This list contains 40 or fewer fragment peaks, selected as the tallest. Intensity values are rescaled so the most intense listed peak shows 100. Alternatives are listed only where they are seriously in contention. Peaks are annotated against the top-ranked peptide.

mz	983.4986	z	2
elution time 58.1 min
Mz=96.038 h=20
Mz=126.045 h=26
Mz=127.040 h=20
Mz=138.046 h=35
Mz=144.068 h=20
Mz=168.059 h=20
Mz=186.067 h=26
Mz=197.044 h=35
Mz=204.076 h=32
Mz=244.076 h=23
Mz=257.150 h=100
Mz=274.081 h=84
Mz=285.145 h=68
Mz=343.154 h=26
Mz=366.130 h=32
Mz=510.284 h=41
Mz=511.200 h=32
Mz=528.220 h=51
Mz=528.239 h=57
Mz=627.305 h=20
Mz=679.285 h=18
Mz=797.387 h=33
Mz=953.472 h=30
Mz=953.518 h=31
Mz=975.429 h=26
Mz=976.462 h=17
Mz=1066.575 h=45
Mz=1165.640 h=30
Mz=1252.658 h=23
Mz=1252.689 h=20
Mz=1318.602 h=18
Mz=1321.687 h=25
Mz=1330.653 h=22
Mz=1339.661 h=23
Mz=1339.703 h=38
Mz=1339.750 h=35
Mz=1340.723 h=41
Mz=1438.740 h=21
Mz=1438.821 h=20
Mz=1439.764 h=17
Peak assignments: 510.284 y4, 1066.575 y9, 1165.640 y10 +V, 1252.689 y11 +S, 1339.703 y12 +S, 528.239 b4, 627.305 b5 +V, 1321.687 y12-H2O
Likeliest peptide: [Carbamidomethyl]-NLNEVSSVINDTISYLK
Est. probability: 35%
Neutral mass: 1964.983 Da

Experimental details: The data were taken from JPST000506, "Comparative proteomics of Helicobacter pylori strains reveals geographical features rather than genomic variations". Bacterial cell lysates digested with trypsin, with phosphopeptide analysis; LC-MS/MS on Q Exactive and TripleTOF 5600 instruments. Recorded for this sample: organism: Helicobacter pylori. Peptides were produced with trypsin as the protease.